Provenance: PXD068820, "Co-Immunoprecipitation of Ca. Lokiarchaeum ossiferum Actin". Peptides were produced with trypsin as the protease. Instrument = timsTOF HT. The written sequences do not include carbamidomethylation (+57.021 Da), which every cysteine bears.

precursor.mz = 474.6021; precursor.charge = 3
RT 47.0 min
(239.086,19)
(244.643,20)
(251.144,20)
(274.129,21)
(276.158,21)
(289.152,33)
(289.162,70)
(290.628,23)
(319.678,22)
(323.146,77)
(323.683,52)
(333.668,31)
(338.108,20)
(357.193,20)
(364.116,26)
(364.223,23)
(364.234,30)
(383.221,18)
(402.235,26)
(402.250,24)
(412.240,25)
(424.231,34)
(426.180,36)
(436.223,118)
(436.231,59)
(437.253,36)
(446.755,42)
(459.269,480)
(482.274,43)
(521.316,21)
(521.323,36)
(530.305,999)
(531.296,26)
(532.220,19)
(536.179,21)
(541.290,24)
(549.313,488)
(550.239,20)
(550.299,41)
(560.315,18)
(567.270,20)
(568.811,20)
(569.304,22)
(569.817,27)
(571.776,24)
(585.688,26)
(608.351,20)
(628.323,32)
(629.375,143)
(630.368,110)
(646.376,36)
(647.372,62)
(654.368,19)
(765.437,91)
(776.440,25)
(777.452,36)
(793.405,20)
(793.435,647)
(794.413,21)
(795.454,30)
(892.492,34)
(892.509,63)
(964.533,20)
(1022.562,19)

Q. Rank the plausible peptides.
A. NAHIIPFVAGIGGR
How sure: 0.99

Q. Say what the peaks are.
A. y3 (289.162); b3 (323.146); b6(2+) (323.683); int. HII (364.234); y4 (402.250); b4 (436.231); y9(2+) (437.253); b8(2+) (446.755); y5 (459.269); b9(2+) (482.274); a5 (521.323); y6 (530.305); b5-18 (531.296); b5 (549.313); y7 (629.375); b6 (646.376); a7 (765.437); y8 (776.440); b7 (793.435); b8 (892.509)

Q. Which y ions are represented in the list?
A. y3, y4, y5, y6, y7, y8 and y9.

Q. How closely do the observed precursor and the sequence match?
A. The m/z calculates to 474.6052, so the error is -6.6 ppm.

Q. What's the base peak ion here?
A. At m/z 530.305 the ion is y6, which denotes the last 6 residues (AGIGGR), charge 1+.

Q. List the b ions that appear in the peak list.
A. b3, b4, b5, b6, b7, b8 and b9.